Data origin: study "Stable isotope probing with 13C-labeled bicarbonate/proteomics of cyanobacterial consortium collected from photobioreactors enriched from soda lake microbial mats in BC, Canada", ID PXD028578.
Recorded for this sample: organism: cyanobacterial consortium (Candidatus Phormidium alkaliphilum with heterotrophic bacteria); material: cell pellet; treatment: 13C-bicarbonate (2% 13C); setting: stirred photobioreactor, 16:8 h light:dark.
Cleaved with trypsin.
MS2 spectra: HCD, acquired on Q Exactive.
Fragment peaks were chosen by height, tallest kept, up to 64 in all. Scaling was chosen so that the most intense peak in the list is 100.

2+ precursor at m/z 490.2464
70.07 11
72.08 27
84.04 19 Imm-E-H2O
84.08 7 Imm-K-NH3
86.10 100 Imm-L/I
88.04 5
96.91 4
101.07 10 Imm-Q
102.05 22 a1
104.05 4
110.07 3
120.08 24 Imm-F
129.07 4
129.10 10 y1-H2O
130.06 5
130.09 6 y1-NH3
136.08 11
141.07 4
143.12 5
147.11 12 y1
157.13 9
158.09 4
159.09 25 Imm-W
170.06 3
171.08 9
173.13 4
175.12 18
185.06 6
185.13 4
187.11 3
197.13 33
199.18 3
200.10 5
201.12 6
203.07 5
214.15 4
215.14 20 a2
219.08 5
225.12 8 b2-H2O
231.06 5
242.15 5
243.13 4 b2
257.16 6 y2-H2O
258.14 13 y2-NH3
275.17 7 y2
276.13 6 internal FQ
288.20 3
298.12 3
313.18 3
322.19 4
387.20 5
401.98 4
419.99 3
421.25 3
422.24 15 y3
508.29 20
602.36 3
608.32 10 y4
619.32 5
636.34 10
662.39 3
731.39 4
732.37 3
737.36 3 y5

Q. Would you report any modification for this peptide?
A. No, nothing to report.

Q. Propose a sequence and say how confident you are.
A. ELEWFQK (confident, 99%)

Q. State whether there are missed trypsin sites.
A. The peptide contains none.

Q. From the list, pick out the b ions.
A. b2.

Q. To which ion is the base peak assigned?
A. What appears at m/z 86.10 is Imm-L/I, namely the immonium ion of leucine or isoleucine.